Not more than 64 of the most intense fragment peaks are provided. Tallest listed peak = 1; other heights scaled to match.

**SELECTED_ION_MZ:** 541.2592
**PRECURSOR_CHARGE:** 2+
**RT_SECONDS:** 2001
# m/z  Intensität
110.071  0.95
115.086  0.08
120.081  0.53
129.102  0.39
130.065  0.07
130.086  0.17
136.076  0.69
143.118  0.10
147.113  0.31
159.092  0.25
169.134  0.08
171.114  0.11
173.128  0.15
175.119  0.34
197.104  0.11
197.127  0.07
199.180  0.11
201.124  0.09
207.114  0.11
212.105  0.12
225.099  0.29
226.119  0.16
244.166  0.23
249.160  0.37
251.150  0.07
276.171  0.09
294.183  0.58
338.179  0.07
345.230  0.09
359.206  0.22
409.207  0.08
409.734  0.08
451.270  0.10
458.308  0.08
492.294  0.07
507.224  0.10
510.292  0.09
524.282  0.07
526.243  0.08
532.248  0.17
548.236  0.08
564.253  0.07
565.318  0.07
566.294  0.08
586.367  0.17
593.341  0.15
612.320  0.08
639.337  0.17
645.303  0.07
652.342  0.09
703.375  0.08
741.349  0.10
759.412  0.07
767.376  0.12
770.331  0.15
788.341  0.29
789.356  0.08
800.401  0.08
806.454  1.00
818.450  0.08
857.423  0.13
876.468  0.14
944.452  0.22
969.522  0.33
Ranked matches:
  HSGPFFDFK	0.99
Precursor error: +0.9 ppm; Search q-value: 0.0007; Neutral mass: 1080.504 Da; Stretches of unproven order: P4-F5
Marked peaks: 110.071 [imm(H)], 294.183 [y2], 120.081 [imm(F)], 129.102 [y1-H2O], 147.113 [y1], 225.099 [b2], 788.341 [b7], 944.452 [y8], 130.086 [y1-NH3], 770.331 [b7-H2O], 857.423 [y7], 197.104 [a2], 507.224 [internal PFFD], 276.171 [y2-H2O], 409.207 [y3], 800.401 [y6], 526.243 [b5]

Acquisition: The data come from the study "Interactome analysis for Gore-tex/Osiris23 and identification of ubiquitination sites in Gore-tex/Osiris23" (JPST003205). Organism of origin: Drosophila melanogaster. Experimental condition: strain: Schneider 2 (S2) cells; material: cultured cells; medium: Sf-900II serum-free medium. Digested with trypsin.